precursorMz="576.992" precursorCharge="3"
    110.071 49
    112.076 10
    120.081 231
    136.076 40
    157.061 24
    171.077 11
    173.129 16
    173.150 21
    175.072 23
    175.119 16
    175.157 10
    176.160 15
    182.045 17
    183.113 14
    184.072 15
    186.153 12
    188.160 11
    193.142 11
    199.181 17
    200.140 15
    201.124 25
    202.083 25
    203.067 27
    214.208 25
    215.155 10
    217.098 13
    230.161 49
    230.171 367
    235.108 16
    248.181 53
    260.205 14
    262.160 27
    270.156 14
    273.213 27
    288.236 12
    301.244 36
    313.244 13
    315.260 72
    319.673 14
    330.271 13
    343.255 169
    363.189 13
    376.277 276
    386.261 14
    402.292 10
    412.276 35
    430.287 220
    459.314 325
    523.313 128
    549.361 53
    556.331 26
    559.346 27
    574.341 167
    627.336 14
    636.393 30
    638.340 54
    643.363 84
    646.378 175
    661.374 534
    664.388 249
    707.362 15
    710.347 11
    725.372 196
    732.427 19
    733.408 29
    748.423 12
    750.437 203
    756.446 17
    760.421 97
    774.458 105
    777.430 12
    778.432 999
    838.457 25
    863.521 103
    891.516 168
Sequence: [TMT6plex]-ISFSNIISDM[Oxidation]K[TMT6plex] 99%
Modifications: a TMT 6/10/11-plex tag on the N-terminus, oxidation on M10 and a TMT 6/10/11-plex tag on K11
Formula: C71[13C]8H131N15[15N]2O23S
Monoisotopic mass: 1727.9534 Da
Share of listed intensity explained: 88%
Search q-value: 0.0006
Source protein: Small ribosomal subunit protein mS31 (MRPS31, Q92665)
Residues: 199-209
Protein's organism: Homo sapiens
Residues whose order the peaks leave open: F3-S4
Assigned peaks:
- y_1, 376.277
- y_2, 523.313
- y_2^2, 262.160
- y_3, 638.340
- y_3^2, 319.673
- y_4, 725.372
- y_4^2, 363.189
- y_5, 838.457
- b_1, 343.255
- b_2, 430.287
- b_4, 664.388
- b_5, 778.432
- b_6, 891.516
- y_2-64, 459.314
- y_2-64^2, 230.161
- y_3-64, 574.341
- y_4-64, 661.374
- y_4-18, 707.362
- y_5-64, 774.458
- b_2-18, 412.276
- b_3-18, 559.346
- b_4-18, 646.378
- b_5-18, 760.421
- a_1, 315.260
- a_2, 402.292
- a_3, 549.361
- a_4, 636.393
- a_5, 750.437
- a_6, 863.521
- int IS-28, 173.129
- int SD-28, 175.072
- int IS-18, 183.113
- int SN-18, 184.072
- int IS, 201.124
- int SN, 202.083
- int SD, 203.067
- int SF-18, 217.098
- int SF, 235.108
- F immonium, 120.081
- tag ion, 230.171

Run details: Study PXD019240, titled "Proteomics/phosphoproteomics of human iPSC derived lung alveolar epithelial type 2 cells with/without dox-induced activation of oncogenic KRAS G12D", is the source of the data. The sample was prepared from Homo sapiens. Recorded for this sample: strain: iPSC line with NKX2-1 GFP and SFTPC tdTomato reporters; material: iPSC-derived alveolar epithelial type 2 cells; genotype: doxycycline-inducible KRAS G12D in AAVS1; extract: whole proteome; tmt mix: doxycycline vs vehicle. Enzyme used for proteolysis: trypsin. Measured on Q Exactive HF-X. The peak lists were processed by MaxQuant, which moves fragments of known charge to their 1+ m/z.